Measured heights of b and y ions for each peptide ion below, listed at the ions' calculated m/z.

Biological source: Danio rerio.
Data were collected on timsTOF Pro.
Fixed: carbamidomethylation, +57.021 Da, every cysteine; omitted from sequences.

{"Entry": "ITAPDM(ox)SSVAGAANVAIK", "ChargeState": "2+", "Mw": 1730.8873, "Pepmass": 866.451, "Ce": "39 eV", "MZ": [743.441,814.478,430.302,615.382,383.229,331.234,686.420,498.256,260.197,645.291,732.323,918.424,1000.579,544.345,1234.646,989.461,1087.611,1401.668,819.355,1046.482,1302.599,913.547,1188.557,1446.726], "i": [100,66,57,54,45,45,45,44,38,38,33,32,32,31,28,24,20,16,15,15,15,13,13,11], "ann": ["y(8)","y(9)","y(4)","y(6)","b(4)","y(3)","y(7)","b(5)","y(2)","b(6)","b(7)","b(9)","y(11)","y(5)","y(13)","b(10)","y(12)","b(15)","b(8)","b(11)","b(14)","y(10)","b(13)","y(15)"]}

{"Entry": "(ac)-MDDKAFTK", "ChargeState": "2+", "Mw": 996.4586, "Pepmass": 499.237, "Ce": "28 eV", "MZ": [824.415,603.244,594.361,466.266,709.388,395.229,248.160,851.360,289.085,750.313,404.112,532.207], "i": [100,51,44,34,33,30,28,20,17,15,6,6], "ann": ["y(7)","b(5)","y(5)","y(4)","y(6)","y(3)","y(2)","b(7)","b(2)","b(6)","b(3)","b(4)"]}

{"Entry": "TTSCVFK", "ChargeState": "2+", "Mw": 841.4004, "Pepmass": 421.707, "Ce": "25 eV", "MZ": [640.312,741.360,553.280,294.181,450.165,393.250,549.234], "i": [100,69,45,35,28,16,16], "ann": ["y(5)","y(6)","y(4)","y(2)","b(4)","y(3)","b(5)"]}

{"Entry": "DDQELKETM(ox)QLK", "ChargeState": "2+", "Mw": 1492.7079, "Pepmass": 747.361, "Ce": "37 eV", "MZ": [359.120,535.291,231.061,601.246,636.339,858.384,1106.467,488.162,765.381,893.476,1006.560,959.432], "i": [100,78,77,68,68,52,45,40,40,40,18,15], "ann": ["b(3)","y(4)","b(2)","b(5)","y(5)","b(7)","b(9)","b(4)","y(6)","y(7)","y(8)","b(8)"]}